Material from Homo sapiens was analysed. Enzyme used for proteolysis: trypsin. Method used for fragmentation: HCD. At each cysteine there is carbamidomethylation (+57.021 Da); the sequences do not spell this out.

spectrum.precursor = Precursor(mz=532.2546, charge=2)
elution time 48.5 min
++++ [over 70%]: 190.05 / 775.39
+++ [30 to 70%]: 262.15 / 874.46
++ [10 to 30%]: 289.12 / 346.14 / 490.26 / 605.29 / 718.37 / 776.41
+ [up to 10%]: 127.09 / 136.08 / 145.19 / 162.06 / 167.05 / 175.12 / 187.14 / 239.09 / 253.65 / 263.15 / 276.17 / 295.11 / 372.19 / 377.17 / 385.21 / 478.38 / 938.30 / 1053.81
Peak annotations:
175.12	y1 +R
262.15	y2 +S
377.17	y3 +D
490.26	y4 +I
605.29	y5 +D
718.37	y6 +L
775.39	y7 +G
874.46	y8 +V
190.05	b1 +(+42.01)-M(+15.99)
289.12	b2 +V
346.14	b3 +G
162.06	a1
385.21	int(VGLD)
Sequence: (+42.01)-M(+15.99)VGLDIDSR, 0.99
Mods: acetylation on the N-terminus and oxidation on M1
Elemental formula: C43H74N12O17S
Calculated monoisotopic mass: 1062.5016 Da
Protein match: 7SK snRNA methylphosphate capping enzyme (MEPCE, Q7L2J0)
Protein's organism: Homo sapiens
Order taken from the database: none